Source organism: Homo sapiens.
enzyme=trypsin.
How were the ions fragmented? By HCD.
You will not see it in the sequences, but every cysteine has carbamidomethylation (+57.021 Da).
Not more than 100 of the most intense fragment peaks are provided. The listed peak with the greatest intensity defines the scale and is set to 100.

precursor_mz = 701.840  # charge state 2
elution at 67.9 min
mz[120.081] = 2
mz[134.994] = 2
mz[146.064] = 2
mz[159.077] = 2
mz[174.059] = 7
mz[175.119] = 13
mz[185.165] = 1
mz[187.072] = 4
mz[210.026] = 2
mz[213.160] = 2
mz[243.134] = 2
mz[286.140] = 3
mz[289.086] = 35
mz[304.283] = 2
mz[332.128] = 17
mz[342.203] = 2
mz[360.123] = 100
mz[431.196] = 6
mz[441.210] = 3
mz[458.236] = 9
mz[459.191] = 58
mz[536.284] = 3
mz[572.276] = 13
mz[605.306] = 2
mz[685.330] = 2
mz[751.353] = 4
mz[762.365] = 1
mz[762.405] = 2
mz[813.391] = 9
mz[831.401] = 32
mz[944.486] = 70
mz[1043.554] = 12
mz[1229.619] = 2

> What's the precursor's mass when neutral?
It comes to 1401.665 Da, via (m/z − 1.00728) × 2.

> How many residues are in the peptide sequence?
It contains 12 residues.

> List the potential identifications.
(ac)-MDAVLEPFPADR
Confidence in the match: 99%

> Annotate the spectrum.
360.123: b3
944.486: y8
459.191: b4
289.086: b2
831.401: y7
332.128: a3
175.119: y1
572.276: b5
1043.554: y9
813.391: y7-H2O
458.236: y4
174.059: b1
431.196: a4
187.072: int DA
286.140: int DAV
441.210: y4-NH3
243.134: int LE
120.081: Imm-F
146.064: a1
605.306: y5
685.330: y6-NH3
342.203: int VLE
213.160: int VL
159.077: int DA-CO
1229.619: y11
185.165: int VL-CO

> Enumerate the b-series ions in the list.
b1, b2, b3, b4 and b5.